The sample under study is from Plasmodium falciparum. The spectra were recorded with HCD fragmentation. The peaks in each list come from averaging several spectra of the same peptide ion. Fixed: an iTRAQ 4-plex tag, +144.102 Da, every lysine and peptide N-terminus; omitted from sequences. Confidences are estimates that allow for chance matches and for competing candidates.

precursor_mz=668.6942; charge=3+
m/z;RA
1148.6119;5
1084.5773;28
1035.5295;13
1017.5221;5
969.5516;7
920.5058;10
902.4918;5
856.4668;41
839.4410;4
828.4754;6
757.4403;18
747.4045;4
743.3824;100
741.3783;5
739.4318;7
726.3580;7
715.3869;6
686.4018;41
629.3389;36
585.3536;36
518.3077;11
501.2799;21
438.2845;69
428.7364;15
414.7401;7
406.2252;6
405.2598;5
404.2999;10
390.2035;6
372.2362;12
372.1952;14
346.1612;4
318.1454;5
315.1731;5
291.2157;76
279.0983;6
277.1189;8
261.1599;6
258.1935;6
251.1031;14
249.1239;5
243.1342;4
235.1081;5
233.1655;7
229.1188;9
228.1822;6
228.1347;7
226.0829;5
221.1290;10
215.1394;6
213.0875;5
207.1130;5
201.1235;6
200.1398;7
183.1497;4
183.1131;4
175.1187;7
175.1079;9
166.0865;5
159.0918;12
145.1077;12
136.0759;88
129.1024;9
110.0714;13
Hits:
1. LNEQNILDYATFFK (confident, 99%)
Molecular formula: C88[13C]6H142N20[15N]2O26; Theoretical neutral mass: 2003.0608 Da; Bond coverage: 13 of 13; Residues whose order the peaks leave open: none
What each peak is: y1 291.2157; y2 438.2845; y3 585.3536; y4 686.4018; y5 757.4403; y6 920.5058; y7 1035.5295; y8 1148.6119; b1 258.1935; b2 372.2362; b3 501.2799; b4 629.3389; b5 743.3824; b6 856.4668; b7 969.5516; b8 1084.5773; y5-H2O 739.4318; y6-H2O 902.4918; y7-H2O 1017.5221; b5-NH3 726.3580; b6-NH3 839.4410; a5 715.3869; a6 828.4754; int(NI-CO) 200.1398; int(LD-CO) 201.1235; int(YA-CO) 207.1130; int(TF-CO) 221.1290; int(NI) 228.1347; int(LD) 229.1188; int(YA) 235.1081; int(TF) 249.1239; int(DY-CO) 251.1031; int(DY) 279.0983; immonium Y 136.0759; tag ion 145.1077